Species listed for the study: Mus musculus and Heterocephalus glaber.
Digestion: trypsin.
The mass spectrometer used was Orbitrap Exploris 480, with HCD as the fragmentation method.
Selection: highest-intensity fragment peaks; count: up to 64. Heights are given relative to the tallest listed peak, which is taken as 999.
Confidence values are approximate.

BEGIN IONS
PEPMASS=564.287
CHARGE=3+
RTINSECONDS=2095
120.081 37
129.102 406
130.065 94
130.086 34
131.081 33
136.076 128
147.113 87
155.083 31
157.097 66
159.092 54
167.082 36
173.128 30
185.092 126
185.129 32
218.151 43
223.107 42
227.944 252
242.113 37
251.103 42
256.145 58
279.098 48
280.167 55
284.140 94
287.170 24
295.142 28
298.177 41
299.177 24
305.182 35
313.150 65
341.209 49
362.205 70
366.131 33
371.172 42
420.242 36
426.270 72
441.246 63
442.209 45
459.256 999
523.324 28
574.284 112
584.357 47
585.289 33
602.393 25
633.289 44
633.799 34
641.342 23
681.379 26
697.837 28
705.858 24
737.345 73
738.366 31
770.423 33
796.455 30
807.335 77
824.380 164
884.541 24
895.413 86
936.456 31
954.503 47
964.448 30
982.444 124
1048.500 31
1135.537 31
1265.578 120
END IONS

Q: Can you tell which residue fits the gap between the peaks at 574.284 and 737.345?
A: The difference is 163.061, which corresponds to tyrosine (Y), residue mass 163.063.

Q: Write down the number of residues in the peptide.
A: Its length is 16 residues.

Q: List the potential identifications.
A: PSLKPWSASYDPGSAK
Match confidence: 99%
Alternatives: -

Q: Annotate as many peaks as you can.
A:
mz,ion
129.102,y1-H2O
130.086,y1-NH3
136.076,Y immonium
147.113,y1
155.083,int PG
157.097,a2
159.092,W immonium
167.082,b2-H2O
185.092,b2
218.151,y2
223.107,int SY-CO
242.113,int PGS
251.103,int SY
256.145,int PW-CO
279.098,int YD
280.167,b3-H2O
284.140,int PW
287.170,y3-H2O
298.177,b3
305.182,y3
313.150,int PGSA
362.205,y4
366.131,int SYD
371.172,int PWS
426.270,b4
441.246,y5-H2O
442.209,int PWSA
459.256,y5
523.324,b5
574.284,y6
633.289,y12(2+)
737.345,y7
824.380,y8
895.413,y9
954.503,b9
964.448,y10-H2O
982.444,y10
1265.578,y12

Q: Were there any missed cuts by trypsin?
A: It has none.